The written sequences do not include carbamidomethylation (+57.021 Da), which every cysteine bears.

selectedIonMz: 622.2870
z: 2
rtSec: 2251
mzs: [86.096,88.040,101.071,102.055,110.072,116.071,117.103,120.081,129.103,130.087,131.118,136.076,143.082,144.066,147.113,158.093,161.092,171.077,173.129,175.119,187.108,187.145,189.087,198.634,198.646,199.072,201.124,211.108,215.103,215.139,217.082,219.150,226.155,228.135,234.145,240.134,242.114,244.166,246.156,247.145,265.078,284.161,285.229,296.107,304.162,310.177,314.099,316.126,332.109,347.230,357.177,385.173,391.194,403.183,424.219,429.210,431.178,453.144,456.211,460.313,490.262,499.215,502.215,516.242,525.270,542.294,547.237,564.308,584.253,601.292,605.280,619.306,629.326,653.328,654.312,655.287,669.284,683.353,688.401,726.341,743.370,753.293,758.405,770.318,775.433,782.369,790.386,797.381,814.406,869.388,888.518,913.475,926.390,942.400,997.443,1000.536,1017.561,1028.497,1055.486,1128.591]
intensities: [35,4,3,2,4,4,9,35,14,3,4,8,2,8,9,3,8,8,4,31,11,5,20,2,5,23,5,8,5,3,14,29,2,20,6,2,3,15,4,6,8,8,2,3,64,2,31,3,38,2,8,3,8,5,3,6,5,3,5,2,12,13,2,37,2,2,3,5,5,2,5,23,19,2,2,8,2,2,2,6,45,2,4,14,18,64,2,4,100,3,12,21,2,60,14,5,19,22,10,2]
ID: TSLCYEVTDR
Reliability: 0.99
Mods: only the fixed ones | Chemical formula: C51H82N14O20S | Calculated monoisotopic mass: 1242.5551 Da | Backbone bonds with an ion: 7 of 9 | Protein match: Aminohydrolase SsnA (ssnA, A0A0B7GW06) | Observed mass: 1242.559 Da
What each peak is:
86.096 Imm-L/I
88.040 Imm-D
102.055 Imm-E
136.076 Imm-Y
158.093 y(1)-NH3
161.092 a(2)
171.077 b(2)-H2O
175.119 y(1)
189.087 b(2)
284.161 b(3)-H2O
391.194 y(3)
453.144 internal-CYE
490.262 y(4)
601.292 y(5)-H2O
619.306 y(5)
782.369 y(6)
942.400 y(7)
1055.486 y(8)

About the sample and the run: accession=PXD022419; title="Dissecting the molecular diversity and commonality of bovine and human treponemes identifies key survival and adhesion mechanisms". Peptides were produced with trypsin as the protease. Spectrometer: Q Exactive.